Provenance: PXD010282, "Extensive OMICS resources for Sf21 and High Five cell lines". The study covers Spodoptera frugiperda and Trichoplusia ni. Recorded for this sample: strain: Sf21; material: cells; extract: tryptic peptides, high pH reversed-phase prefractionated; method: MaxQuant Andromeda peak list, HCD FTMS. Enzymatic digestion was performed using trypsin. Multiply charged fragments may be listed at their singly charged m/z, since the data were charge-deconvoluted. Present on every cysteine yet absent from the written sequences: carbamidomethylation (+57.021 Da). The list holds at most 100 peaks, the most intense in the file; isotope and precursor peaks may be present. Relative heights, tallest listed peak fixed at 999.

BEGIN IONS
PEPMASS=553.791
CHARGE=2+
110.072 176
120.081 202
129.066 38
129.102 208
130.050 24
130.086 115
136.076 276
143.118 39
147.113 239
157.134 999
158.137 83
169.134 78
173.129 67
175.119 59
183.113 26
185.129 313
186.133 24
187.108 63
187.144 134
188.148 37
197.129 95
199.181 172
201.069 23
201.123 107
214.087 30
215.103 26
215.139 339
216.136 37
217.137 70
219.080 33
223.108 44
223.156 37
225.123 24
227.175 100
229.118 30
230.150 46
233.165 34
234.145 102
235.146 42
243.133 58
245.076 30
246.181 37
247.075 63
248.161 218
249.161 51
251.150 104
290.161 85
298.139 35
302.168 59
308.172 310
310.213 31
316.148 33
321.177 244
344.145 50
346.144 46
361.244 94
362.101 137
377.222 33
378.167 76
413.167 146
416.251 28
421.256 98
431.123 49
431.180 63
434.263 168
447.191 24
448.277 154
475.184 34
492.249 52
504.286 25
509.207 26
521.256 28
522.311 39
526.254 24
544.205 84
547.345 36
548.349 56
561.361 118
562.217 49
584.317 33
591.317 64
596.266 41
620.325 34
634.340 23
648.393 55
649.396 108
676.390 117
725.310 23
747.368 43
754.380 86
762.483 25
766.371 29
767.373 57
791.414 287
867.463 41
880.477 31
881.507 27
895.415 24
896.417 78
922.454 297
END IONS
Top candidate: ALMDDLSITK [99%]
PTMs: none
Elemental formula: C47H83N11O17S
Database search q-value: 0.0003
Annotated peaks:
y1 +K	147.113
y2 +T	248.161
y3 +I	361.244
y4 +S	448.277
y5 +L	561.361
y6 +D	676.390
y7 +D	791.414
y8 +M	922.454
b2 +AL	185.129
y1-H2O	129.102
y1-NH3	130.086
y2-H2O	230.150
a2	157.134
int DLS-H2O	298.139
int DLS	316.148
int DDL	344.145
int MDD	362.101
int DDLS	431.180
int LMDD	475.184
a2 13C	158.137
b2 13C	186.133
y2 13C	249.161